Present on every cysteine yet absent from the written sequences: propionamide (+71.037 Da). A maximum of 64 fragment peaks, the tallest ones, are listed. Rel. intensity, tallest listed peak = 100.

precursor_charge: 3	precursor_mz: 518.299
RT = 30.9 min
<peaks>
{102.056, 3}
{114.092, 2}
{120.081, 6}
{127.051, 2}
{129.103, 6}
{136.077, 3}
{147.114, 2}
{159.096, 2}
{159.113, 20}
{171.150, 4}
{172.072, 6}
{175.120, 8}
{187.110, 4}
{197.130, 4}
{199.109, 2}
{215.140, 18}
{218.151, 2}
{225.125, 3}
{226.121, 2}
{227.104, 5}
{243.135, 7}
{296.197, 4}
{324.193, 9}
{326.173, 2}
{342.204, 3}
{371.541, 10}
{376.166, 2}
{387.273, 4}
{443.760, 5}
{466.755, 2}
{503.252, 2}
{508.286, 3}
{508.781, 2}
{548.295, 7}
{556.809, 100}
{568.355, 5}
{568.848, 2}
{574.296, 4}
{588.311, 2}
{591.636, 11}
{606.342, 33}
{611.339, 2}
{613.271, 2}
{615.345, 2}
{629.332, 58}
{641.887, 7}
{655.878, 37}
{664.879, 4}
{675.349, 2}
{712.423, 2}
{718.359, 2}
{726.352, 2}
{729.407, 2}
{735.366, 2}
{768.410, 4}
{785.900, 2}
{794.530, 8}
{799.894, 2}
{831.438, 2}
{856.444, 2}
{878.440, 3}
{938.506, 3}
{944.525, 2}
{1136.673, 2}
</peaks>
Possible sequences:
  ELVVPEVERDLVR (confidence 99%)
Modified residues: none
Monoisotopic mass: 1551.8621 Da
Explained intensity: 54%
Backbone bonds with an ion: 8 of 12
Protein match: C_GCAxxG_C_C family probable redox protein (SAMN02745219_02990, A0A1M6KWE7)
Protein positions: 33-45
Assigned peaks: 102.056 a1, 175.120 y1, 197.130 internal-VP, 199.109 internal-PE-CO, 215.140 a2, 225.125 b2-H2O, 227.104 internal-PE, 243.135 b2, 296.197 internal-VVP, 324.193 b3-H2O, 326.173 internal-VPE, 342.204 b3, 387.273 y3, 443.760 y7++, 508.286 y8++, 548.295 y9-NH3++, 556.809 y9++, 606.342 y10++, 655.878 y11++, 712.423 y12++

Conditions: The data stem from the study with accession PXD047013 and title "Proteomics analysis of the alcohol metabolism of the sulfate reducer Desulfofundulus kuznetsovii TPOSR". The sample was obtained from Desulfofundulus sp. TPOSR. Sample conditions: strain: TPOSR (DSM 110707); genome: GCF_011393055.1; material: cells; treatment: lactate (20 mM) as electron donor; time: mid-exponential phase. Digested with trypsin. Run on Orbitrap Exploris 480, fragmented with HCD.